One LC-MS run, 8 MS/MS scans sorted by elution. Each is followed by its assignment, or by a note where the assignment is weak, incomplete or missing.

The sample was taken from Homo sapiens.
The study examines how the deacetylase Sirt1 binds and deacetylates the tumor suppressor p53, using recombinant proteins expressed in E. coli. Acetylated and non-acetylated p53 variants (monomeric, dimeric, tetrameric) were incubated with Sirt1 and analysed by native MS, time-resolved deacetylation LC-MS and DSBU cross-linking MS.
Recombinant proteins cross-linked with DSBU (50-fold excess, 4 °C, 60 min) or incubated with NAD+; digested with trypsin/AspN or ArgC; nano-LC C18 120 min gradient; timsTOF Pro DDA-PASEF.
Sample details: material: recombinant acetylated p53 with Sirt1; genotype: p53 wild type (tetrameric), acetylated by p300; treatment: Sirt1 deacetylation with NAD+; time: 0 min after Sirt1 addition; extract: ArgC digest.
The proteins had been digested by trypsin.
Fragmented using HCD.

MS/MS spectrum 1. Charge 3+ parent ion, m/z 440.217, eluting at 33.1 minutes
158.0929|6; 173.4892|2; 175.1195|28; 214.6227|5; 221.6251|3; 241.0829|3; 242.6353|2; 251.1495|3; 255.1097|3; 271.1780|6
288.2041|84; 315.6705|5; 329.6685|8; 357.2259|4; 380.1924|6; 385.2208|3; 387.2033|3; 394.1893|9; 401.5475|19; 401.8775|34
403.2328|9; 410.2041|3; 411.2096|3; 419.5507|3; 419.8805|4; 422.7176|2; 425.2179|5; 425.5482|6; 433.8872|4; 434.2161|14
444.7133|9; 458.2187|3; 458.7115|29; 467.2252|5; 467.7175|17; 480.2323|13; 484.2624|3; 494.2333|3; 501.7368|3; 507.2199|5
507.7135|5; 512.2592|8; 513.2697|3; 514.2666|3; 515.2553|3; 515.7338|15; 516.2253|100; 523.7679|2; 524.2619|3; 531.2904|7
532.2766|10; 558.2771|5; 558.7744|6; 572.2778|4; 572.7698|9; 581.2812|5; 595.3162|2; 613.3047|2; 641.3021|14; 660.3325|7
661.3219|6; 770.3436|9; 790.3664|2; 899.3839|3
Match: DRRTEEEN(deam)LR - near certain
Elemental formula: C51H87N19O22
Calculated monoisotopic mass: 1317.6273 Da
Explained intensity: 69%
Bonds covered: 9 of 9
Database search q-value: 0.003
From protein: Cellular tumor antigen p53 (TP53, P04637)
Taxon: Homo sapiens
Peaks accounted for:
516.23 → b(8)^2
288.20 → y(2)
401.88 → y(9)^3
458.71 → b(7)^2
175.12 → y(1)
641.30 → b(5)-NH3
434.22 → p-H2O^3
532.28 → y(4)
403.23 → y(3)
770.34 → b(6)-NH3
572.77 → b(9)^2
394.19 → b(6)^2
512.26 → b(4)-NH3
329.67 → b(5)^2
661.32 → y(5)
158.09 → y(1)-NH3
271.18 → y(2)-NH3
507.22 → b(8)-H2O^2
214.62 → b(3)^2
507.71 → b(8)-NH3^2
387.20 → RTE internal
411.21 → b(3)-NH3
515.26 → y(4)-NH3
899.38 → b(7)-NH3
385.22 → y(3)-H2O
514.27 → y(4)-H2O
524.26 → y(8)^2
255.11 → b(2)-NH3
790.37 → y(6)

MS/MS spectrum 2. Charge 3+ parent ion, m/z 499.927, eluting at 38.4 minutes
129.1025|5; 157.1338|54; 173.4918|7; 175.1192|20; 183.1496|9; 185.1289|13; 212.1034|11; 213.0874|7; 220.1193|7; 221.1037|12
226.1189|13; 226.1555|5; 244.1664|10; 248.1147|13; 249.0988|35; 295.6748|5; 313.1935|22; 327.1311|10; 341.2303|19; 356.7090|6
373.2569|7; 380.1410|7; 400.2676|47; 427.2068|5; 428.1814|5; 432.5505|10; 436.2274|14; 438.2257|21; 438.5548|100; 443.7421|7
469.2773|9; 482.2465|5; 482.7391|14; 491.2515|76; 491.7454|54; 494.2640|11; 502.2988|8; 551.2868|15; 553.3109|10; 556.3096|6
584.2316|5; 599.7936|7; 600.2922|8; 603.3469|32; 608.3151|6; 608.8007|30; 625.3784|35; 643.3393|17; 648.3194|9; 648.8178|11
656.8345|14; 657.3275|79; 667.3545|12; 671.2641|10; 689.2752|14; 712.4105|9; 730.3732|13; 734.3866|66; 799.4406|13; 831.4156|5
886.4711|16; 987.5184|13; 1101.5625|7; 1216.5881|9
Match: no confident match

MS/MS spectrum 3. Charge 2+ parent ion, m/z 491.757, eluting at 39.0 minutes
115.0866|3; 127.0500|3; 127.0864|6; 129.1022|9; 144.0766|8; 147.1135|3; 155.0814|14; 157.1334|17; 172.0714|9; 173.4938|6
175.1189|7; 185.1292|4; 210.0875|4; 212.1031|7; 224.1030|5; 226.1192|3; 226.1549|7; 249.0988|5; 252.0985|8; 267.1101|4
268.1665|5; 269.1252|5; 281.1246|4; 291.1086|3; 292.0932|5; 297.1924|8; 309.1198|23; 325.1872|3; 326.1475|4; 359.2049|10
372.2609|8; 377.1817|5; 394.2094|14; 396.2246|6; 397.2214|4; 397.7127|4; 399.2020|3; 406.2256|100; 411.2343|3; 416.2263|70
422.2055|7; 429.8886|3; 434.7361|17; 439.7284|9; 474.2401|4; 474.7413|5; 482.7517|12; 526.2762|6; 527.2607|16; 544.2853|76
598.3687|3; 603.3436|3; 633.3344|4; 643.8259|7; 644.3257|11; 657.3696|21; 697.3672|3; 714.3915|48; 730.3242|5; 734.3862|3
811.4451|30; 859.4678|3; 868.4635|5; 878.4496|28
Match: NGPGLQGPSR - near certain
Elemental formula: C40H67N15O14
Calculated monoisotopic mass: 981.4992 Da
Explained intensity: 72%
Bonds covered: 8 of 9
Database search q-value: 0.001
From protein: NAD-dependent protein deacetylase sirtuin-1 (SIRT1, Q96EB6)
Taxon: Homo sapiens
Peaks accounted for:
406.23 → y(8)^2
544.29 → y(5)
416.23 → y(4)
714.39 → y(7)
811.45 → y(8)
309.12 → b(4)-NH3
657.37 → y(6)
434.74 → y(9)^2
527.26 → y(5)-NH3
155.08 → GP internal
482.75 → p-H2O^2
359.20 → y(3)
172.07 → b(2)
144.08 → a(2)
252.10 → b(3)-NH3
175.12 → y(1)
422.21 → b(5)-NH3
212.10 → GPG internal
526.28 → y(5)-H2O
127.09 → GP-CO internal
396.22 → PGLQ internal
269.13 → b(3)
268.17 → PGL internal
868.46 → y(9)
326.15 → b(4)
397.71 → y(8)-NH3^2
397.22 → y(8)-H2O^2
697.37 → y(7)-NH3
325.19 → GPGL internal
399.20 → y(4)-NH3

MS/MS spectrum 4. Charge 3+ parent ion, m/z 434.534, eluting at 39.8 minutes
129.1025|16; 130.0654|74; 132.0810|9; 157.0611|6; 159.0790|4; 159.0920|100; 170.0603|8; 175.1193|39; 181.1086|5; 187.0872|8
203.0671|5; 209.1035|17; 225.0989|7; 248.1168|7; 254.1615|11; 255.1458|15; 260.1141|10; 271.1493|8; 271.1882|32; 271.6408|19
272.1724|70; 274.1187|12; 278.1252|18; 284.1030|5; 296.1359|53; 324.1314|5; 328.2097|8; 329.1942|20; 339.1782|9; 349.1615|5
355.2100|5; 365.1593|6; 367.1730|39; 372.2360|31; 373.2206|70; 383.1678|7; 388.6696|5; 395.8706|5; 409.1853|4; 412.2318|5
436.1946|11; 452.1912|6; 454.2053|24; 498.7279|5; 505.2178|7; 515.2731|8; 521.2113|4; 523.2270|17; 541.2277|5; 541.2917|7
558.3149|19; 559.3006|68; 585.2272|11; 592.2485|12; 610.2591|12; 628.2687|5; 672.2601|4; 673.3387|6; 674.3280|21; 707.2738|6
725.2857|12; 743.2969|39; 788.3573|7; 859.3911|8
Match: ASHASSSDWTPR - near certain
Elemental formula: C54H80N18O20
Calculated monoisotopic mass: 1300.5796 Da
Explained intensity: 65%
Bonds covered: 9 of 11
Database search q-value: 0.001
From protein: NAD-dependent protein deacetylase sirtuin-1 (SIRT1, Q96EB6)
Taxon: Homo sapiens
Peaks accounted for:
159.09 → imm W
373.22 → y(3)
272.17 → y(2)
559.30 → y(4)
296.14 → b(3)
175.12 → y(1)
367.17 → b(4)
743.30 → b(8)
454.21 → b(5)
674.33 → y(5)
271.64 → y(4)-NH3^2
278.13 → b(3)-H2O
523.23 → b(6)-H2O
209.10 → HA internal
255.15 → y(2)-NH3
725.29 → b(8)-H2O
610.26 → b(7)-H2O
436.19 → b(5)-H2O
254.16 → y(2)-H2O
339.18 → a(4)
271.15 → y(4)-H2O^2
541.29 → y(4)-H2O
225.10 → SH internal
383.17 → SHAS internal
628.27 → b(7)
203.07 → SD internal
355.21 → y(3)-H2O
181.11 → HA-CO internal
349.16 → b(4)-H2O
159.08 → b(2)

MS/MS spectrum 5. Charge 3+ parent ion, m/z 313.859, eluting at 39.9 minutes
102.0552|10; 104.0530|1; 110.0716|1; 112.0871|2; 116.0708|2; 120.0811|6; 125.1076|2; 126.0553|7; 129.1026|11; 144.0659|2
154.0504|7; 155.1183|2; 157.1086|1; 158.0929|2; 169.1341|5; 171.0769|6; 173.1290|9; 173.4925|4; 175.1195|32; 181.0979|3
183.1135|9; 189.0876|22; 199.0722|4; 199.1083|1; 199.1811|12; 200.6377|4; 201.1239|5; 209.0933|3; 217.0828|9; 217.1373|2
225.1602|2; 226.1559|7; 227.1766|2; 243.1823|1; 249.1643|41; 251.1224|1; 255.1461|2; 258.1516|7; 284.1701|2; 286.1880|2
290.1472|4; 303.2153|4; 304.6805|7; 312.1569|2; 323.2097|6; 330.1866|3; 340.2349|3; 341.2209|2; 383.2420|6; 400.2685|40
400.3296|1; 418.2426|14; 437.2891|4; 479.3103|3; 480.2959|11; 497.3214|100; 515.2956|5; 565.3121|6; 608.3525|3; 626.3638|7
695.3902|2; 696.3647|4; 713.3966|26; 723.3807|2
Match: ILSEPPKR - near certain
Elemental formula: C42H74N12O12
Calculated monoisotopic mass: 938.5549 Da
Explained intensity: 76%
Bonds covered: 6 of 7
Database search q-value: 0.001
From protein: NAD-dependent protein deacetylase sirtuin-1 (SIRT1, Q96EB6)
Taxon: Homo sapiens
Peaks accounted for:
497.32 → y(4)
249.16 → y(4)^2
400.27 → y(3)
175.12 → y(1)
713.40 → y(6)
189.09 → SE-CO internal
199.18 → a(2)
480.30 → y(4)-NH3
102.06 → imm E
217.08 → SE internal
173.13 → LS-CO internal
183.11 → LS-H2O internal
304.68 → y(5)-H2O^2
626.36 → y(5)
226.16 → PK internal
383.24 → y(3)-NH3
323.21 → PPK internal
201.12 → LS internal
303.22 → y(2)
199.07 → SE-H2O internal
200.64 → y(3)^2
696.36 → y(6)-NH3
479.31 → y(4)-H2O
608.35 → y(5)-H2O
695.39 → y(6)-H2O
227.18 → b(2)
158.09 → y(1)-NH3
286.19 → y(2)-NH3
112.09 → imm R-NH3
157.11 → y(1)-H2O

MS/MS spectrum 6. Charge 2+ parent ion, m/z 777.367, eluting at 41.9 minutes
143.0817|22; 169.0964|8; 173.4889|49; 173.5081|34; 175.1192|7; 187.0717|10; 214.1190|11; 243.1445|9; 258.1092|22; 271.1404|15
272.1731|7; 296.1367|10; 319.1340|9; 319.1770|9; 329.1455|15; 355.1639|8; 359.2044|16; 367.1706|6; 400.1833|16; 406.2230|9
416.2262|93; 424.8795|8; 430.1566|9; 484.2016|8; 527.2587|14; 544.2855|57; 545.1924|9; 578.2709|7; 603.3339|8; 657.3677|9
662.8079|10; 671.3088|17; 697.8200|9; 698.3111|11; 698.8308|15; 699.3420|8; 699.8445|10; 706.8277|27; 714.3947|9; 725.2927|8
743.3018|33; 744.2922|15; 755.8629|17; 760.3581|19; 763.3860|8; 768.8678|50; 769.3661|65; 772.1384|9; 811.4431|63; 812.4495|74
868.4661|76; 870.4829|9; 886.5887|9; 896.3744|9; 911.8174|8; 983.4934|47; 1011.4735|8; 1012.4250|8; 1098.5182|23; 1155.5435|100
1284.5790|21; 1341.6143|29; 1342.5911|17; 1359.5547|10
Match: AAAGEGDNGPGLQGPSR - very likely; AAAGEGNDGPGLQGPSR - long shot
The peaks leave doubt about the order of one residue pair.
Elemental formula: C62H100N22O25
Calculated monoisotopic mass: 1552.7230 Da
Explained intensity: 38%
Bonds covered: 12 of 16
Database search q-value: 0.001
From protein: NAD-dependent protein deacetylase sirtuin-1 (SIRT1, Q96EB6)
Taxon: Homo sapiens
Peaks accounted for (best match):
416.23 → y(4)
868.47 → y(9)
811.44 → y(8)
544.29 → y(5)
743.30 → b(9)
258.11 → AGE internal
143.08 → b(2)
359.20 → y(3)
400.18 → b(5)
271.14 → b(4)
329.15 → AAGE internal
527.26 → y(5)-NH3
214.12 → b(3)
697.82 → y(15)-NH3^2
657.37 → y(6)
243.14 → a(4)
406.22 → y(8)^2
714.39 → y(7)
725.29 → b(9)-H2O
175.12 → y(1)

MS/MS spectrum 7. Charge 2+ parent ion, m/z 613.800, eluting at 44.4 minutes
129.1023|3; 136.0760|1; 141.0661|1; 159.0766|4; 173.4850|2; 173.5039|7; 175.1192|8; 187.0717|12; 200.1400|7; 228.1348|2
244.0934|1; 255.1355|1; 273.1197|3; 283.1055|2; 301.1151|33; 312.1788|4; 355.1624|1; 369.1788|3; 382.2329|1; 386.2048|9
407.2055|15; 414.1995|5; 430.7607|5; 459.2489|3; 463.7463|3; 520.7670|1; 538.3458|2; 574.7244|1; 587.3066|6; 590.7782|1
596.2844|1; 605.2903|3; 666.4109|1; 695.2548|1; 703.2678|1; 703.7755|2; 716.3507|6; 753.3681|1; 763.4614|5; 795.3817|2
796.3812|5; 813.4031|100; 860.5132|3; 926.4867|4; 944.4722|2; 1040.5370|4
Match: GENLPEQFHR - near certain
Elemental formula: C53H79N17O17
Calculated monoisotopic mass: 1225.5840 Da
Explained intensity: 84%
Bonds covered: 8 of 9
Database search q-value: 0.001
From protein: NAD-dependent protein deacetylase sirtuin-1 (SIRT1, Q96EB6)
Taxon: Homo sapiens
Peaks accounted for:
813.40 → y(6)
301.12 → b(3)
407.21 → y(6)^2
187.07 → b(2)
386.20 → a(4)
175.12 → y(1)
200.14 → NL-CO internal
587.31 → y(4)
716.35 → y(5)
414.20 → b(4)
796.38 → y(6)-NH3
926.49 → y(7)
1040.54 → y(8)
159.08 → a(2)
312.18 → y(2)
463.75 → y(7)^2
605.29 → p-NH3^2
459.25 → y(3)
273.12 → a(3)
283.11 → b(3)-H2O
228.13 → NL internal
520.77 → y(8)^2
355.16 → PEQ internal
244.09 → EN internal

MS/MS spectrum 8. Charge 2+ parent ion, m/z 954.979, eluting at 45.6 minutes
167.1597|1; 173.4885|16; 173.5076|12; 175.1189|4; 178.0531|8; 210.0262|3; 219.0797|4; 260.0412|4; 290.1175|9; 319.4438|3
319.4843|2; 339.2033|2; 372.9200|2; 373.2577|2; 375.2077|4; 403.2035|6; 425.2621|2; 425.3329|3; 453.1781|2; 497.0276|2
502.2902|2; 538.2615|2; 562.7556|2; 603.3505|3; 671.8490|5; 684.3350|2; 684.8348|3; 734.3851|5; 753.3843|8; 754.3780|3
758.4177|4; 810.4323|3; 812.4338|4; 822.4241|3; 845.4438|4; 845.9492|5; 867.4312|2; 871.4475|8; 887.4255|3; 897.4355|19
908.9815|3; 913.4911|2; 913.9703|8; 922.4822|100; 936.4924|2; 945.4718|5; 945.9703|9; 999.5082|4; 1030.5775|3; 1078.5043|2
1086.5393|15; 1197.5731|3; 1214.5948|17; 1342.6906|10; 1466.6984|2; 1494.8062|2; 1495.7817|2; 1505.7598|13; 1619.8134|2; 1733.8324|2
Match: AM(ox)AIYKQSQHMTEVVR with an M+1 precursor - near certain
Elemental formula: C81H134N24O25S2
Calculated monoisotopic mass: 1906.9393 Da
Explained intensity: 67%
Bonds covered: 13 of 15
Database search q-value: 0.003
From protein: Cellular tumor antigen p53 (TP53, P04637)
Taxon: Homo sapiens
Peaks accounted for:
922.48 → p-CH4SO^2
1214.59 → y(10)
1086.54 → y(9)
1505.76 → y(12)
1342.69 → y(11)
945.97 → p-NH3^2
290.12 → b(3)
871.45 → y(7)
753.38 → y(12)^2
403.20 → b(4)
734.39 → y(6)
671.85 → y(11)^2
845.95 → y(14)^2+i
945.47 → p-H2O^2
999.51 → y(8)
375.21 → a(4)
845.44 → y(14)^2
175.12 → y(1)
219.08 → b(2)
758.42 → b(7)-CH4SO
1197.57 → y(10)-NH3
603.35 → y(5)
822.42 → b(7)
867.43 → b(15)^2
373.26 → y(3)
502.29 → y(4)
339.20 → b(4)-CH4SO
1733.83 → b(15)